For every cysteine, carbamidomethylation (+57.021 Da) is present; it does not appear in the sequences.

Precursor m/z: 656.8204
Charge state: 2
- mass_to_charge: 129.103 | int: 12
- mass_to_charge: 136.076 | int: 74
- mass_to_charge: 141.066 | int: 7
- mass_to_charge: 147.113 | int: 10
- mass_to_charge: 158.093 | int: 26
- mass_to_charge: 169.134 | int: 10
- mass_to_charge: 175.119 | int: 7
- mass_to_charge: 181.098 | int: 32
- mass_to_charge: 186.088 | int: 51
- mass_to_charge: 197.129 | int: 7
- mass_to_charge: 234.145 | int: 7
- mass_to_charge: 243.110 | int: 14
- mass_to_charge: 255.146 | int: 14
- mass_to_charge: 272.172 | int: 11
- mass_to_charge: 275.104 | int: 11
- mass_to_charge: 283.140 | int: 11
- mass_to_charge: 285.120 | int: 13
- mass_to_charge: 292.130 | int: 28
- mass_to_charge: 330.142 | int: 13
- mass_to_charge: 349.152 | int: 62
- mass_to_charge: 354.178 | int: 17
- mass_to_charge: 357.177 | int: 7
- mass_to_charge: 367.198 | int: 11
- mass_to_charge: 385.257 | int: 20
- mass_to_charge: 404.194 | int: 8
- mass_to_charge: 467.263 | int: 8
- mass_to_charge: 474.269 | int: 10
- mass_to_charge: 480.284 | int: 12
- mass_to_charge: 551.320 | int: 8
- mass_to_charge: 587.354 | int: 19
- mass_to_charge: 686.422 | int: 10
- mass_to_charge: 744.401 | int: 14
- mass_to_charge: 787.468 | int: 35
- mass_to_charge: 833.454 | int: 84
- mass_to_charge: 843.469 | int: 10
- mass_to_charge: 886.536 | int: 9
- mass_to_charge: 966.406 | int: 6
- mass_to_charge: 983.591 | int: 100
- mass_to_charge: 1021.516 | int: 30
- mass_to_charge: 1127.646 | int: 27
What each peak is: y1 (147.11); y3 (367.20); y4 (480.28); y5 (551.32); y8 (833.45); y10 (1021.52); b2 (292.13); b3 (349.15); y1-H2O (129.10); b2-NH3 (275.10); PGQ internal (283.14); PGQA internal (354.18); PGQAI internal (467.26); imm. Y (136.08)
Peptide call: YQGMPGQAIGYK [near certain, 99%]
Modified residues: none; Chemical formula: C59H89N15O17S; Theoretical neutral mass: 1311.6282 Da; Intensity explained: 44%; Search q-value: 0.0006; Precursor neutral mass: 1311.626 Da

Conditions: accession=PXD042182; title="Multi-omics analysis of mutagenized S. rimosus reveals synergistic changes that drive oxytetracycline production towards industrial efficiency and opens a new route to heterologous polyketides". Species sampled: Streptomyces rimosus subsp. rimosus. Experimental condition: material: cells. The protease used was trypsin. Note that the instrument was Q Exactive HF. Fragments with a clear isotope pattern were recalculated as singly charged ions.